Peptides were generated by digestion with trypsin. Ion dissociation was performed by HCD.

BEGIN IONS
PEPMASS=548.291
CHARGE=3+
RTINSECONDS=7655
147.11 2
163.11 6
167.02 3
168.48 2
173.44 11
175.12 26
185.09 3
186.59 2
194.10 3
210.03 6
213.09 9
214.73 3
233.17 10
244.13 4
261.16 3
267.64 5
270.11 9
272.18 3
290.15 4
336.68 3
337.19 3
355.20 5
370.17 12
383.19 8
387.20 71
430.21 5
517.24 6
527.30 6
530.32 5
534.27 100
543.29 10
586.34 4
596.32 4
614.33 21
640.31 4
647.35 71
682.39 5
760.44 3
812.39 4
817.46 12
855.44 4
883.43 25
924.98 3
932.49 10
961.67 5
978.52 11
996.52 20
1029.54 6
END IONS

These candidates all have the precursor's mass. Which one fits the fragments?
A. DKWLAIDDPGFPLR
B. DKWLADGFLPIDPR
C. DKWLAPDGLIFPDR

C = DKWLAPDGLIFPDR. Match counts for b and y ions: 6 for A, 9 for B and 17 for C.

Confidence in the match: 0.99
Fragment assignments: y1 = 175.12, y2 = 290.15, y3 = 387.20, y3^2+ = 194.10, y4 = 534.27, y4^2+ = 267.64, y5 = 647.35, y6 = 760.44, y7 = 817.46, y8 = 932.49, y9 = 1029.54, b2 = 244.13, b3 = 430.21, b4 = 543.29, b5 = 614.33, b8 = 883.43, b9 = 996.52, y3-NH3 = 370.17, y4-NH3 = 517.24, b5-H2O = 596.32, b9-H2O = 978.52, a5 = 586.34, a8 = 855.44, internal PD-CO = 185.09, internal PD = 213.09, internal IF-CO = 233.17, internal IF = 261.16, internal PDG = 270.11, internal PDGL = 383.19